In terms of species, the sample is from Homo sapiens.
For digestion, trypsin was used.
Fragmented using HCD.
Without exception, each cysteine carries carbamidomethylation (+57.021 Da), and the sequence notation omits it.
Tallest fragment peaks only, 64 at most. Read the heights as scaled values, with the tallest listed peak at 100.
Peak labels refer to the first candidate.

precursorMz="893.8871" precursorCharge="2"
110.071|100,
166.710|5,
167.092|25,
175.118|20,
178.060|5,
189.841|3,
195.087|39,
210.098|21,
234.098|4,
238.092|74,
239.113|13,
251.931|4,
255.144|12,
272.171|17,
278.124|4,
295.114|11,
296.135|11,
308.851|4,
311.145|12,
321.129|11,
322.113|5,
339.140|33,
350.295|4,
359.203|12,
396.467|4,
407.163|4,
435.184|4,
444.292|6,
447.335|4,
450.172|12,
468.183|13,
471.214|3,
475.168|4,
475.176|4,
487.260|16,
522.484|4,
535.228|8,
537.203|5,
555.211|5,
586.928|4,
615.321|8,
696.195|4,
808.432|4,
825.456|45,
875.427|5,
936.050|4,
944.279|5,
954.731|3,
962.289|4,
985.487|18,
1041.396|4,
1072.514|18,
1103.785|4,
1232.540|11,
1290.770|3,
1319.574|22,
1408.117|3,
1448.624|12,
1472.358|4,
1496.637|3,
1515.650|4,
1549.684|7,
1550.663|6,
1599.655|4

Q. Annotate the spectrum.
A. 110.071 imm H; 175.118 y1; 210.098 a2; 238.092 b2; 239.113 internal-HT; 255.144 y2-NH3; 272.171 y2; 311.145 a3; 321.129 b3-H2O; 339.140 b3; 359.203 y3; 450.172 b4-H2O; 468.183 b4; 487.260 y4; 537.203 b5-H2O; 555.211 b5; 615.321 y5; 808.432 y7-NH3; 825.456 y7; 985.487 y8; 1072.514 y9; 1232.540 y10; 1319.574 y11; 1448.624 y12; 1549.684 y13

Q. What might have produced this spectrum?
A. [Carbamyl]-GHTESCSCPLQQSPR 99%

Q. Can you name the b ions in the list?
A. b2, b3, b4 and b5.

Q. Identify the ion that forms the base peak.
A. m/z 110.071 is identified as imm H, representing the immonium ion of histidine.

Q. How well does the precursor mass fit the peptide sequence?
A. Taking 893.8834 as the calculated m/z, the error equals +4.1 ppm.

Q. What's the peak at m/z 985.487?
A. m/z 985.487 is identified as y8, representing the last 8 residues (CPLQQSPR), charge 1+.